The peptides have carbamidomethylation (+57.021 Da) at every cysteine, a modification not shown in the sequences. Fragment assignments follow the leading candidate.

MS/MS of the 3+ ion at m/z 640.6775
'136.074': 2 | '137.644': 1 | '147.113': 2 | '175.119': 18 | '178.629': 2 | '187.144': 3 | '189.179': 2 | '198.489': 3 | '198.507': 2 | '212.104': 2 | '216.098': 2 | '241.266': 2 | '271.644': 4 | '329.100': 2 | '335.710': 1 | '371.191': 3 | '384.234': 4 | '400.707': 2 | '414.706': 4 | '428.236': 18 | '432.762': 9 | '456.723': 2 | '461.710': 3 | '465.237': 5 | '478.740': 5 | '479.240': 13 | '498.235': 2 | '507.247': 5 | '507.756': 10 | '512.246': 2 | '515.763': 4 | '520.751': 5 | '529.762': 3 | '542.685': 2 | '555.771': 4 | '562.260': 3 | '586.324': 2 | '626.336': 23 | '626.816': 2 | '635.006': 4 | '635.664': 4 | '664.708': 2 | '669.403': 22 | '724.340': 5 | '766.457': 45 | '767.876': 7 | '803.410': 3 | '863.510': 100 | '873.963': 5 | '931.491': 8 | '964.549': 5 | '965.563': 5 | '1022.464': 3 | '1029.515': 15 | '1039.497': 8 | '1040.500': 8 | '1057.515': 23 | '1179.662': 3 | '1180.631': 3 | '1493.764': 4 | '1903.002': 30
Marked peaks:
863.510	y8
766.457	y7
1057.515	b9
669.403	y6
428.236	b3
175.119	y1
1029.515	a9
1040.500	b9-NH3
1039.497	b9-H2O
964.549	y9
478.740	b8(2+)
724.340	b6-NH3
520.751	b9-NH3(2+)
271.644	b4(2+)
635.006	prec-NH3(3+)
414.706	b7(2+)
1179.662	y11
371.191	b6(2+)
216.098	internal-QS
Rank 1: RRDNAQSQTPPPQGVIR, probability 0.99
Mods: none; Precursor mass error: +1.1 ppm; Share of listed intensity explained: 60%; Cleavages seen: 9 of 16; Protein's organism: Sordaria macrospora; Precursor neutral mass: 1919.011 Da

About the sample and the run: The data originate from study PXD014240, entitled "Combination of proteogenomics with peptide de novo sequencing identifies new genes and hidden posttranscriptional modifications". Sample: Sordaria macrospora. Experimental condition: strain: R19027 (wild type); genotype: wild type; genome: PRJNA391581; material: mycelium; time: 7 days; medium: BMM liquid medium; method: trypsin digestion, pH 8. Digestion enzyme: trypsin.